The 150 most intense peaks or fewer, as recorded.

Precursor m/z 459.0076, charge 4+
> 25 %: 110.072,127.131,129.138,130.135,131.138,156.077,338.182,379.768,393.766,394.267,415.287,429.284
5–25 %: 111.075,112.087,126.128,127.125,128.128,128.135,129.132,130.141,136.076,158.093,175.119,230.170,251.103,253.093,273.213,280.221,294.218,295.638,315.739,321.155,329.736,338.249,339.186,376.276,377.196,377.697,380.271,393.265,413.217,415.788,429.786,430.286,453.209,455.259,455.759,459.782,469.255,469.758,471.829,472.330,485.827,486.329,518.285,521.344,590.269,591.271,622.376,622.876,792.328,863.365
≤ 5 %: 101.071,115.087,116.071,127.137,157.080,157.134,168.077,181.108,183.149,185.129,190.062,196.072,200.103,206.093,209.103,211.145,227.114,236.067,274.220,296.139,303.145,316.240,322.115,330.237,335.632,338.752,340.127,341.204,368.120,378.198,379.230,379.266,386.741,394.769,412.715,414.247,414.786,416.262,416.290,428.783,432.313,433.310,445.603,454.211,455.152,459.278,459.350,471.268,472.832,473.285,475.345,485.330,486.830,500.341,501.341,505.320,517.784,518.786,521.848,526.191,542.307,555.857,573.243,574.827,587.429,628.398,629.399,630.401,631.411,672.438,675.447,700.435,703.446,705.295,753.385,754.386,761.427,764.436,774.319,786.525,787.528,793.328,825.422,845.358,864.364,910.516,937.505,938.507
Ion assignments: 175.119 (y_1+), 338.182 (y_2+), 453.209 (y_3+), 590.269 (y_4+), 295.638 (y_4++), 705.295 (y_5+), 792.328 (y_6+), 863.365 (y_7+), 587.429 (b_1+), 294.218 (b_1++), 329.736 (b_2++), 786.525 (b_3+), 393.766 (b_3++), 429.284 (b_4++), 485.827 (b_5++), 521.344 (b_6++), 622.376 (b_8++), 158.093 (y_1-NH3+), 321.155 (y_2-NH3+), 573.243 (y_4-NH3+), 774.319 (y_6-H2O+), 845.358 (y_7-H2O+), 555.857 (b_7-H2O++), 157.134 (internal-AL-CO), 185.129 (internal-AL), 200.103 (internal-AQ), 253.093 (internal-DH), 322.115 (internal-SDH-H2O), 340.127 (internal-SDH), 368.120 (internal-DHD), 455.152 (internal-SDHD), 101.071 (imm Q), 110.072 (imm H), 112.087 (imm R-NH3), 136.076 (imm Y), 230.170 (tag ion), 126.128 (tag reporter), 127.125 (tag reporter), 127.131 (tag reporter), 127.137 (tag reporter), 128.128 (tag reporter), 128.135 (tag reporter), 129.132 (tag reporter), 129.138 (tag reporter), 130.135 (tag reporter), 130.141 (tag reporter), 131.138 (tag reporter), 111.075 (imm H iso1), 296.139 (y_4++ iso1), 330.237 (b_2++ iso1), 339.186 (y_2+ iso1), 394.267 (b_3++ iso1), 394.769 (b_3++ iso2), 429.786 (b_4++ iso1), 430.286 (b_4++ iso2), 454.211 (y_3+ iso1), 486.329 (b_5++ iso1), 486.830 (b_5++ iso2), 521.848 (b_6++ iso1), 591.271 (y_4+ iso1), 622.876 (b_8++ iso1), 787.528 (b_3+ iso1), 793.328 (y_6+ iso1), 864.364 (y_7+ iso1)
Assignment: [TMT6plex]-K[TMT6plex]AQALASDHDYR
Posterior probability: 99%
Precursor error: +3.6 ppm
Matched intensity: 67%
Bonds covered: 11 of 11
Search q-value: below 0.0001
From protein: Nebulin-related-anchoring protein (Nrap, Q80XB4)
Residues: 1368-1379
Protein's organism: Mus musculus
Precursor neutral mass: 1832.001 Da
Order taken from the database: none

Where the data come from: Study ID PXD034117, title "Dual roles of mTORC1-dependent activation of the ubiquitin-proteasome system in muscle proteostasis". Species sampled: Mus musculus. Sample conditions: material: skeletal muscle. The sample was digested using trypsin. Measurements were performed with Q Exactive HF as the instrument.